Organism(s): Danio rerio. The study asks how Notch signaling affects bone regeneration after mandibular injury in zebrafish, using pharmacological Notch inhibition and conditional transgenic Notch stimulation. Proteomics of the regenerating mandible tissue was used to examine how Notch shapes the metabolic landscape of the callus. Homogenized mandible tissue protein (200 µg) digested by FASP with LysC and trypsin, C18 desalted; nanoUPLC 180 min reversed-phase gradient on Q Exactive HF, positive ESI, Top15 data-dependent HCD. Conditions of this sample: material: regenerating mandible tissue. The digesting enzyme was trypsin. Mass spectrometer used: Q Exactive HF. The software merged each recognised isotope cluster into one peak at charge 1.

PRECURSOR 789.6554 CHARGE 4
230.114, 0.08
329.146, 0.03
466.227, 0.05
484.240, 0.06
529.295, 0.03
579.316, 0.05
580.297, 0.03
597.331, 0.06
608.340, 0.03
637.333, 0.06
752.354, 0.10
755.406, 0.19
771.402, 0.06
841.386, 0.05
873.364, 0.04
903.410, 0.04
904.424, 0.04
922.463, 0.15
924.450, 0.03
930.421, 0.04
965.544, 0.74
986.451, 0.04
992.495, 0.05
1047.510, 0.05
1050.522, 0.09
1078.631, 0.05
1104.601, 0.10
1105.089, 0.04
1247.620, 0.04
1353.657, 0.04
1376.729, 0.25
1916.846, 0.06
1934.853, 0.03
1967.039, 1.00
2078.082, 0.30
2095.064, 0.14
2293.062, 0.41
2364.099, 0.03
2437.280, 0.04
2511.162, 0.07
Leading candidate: ASGSTTDVTQIQPQSIHISLRPDDSQVFK
How sure: probable, 90%
Elemental formula: C135H219N39O48; Theoretical neutral mass: 3154.5895 Da; Precursor error: +1.0 ppm; Cleavages seen: 7 of 28; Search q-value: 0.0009; Taxon: Danio rerio; Order not shown by the fragments: A1-T5, T6-V8, T9-Q10, P13-I16, H17-D24, S25-K29
Annotation: y17 1967.039; y18-NH3 2078.082; y24²⁺ 1376.729; y18 2095.064; y19²⁺ 1104.601; int TQ 230.114; y11-H2O²⁺ 637.333; y13²⁺ 771.402; b10-H2O 930.421; y21 2437.280; y5 608.340; b18-NH3²⁺ 924.450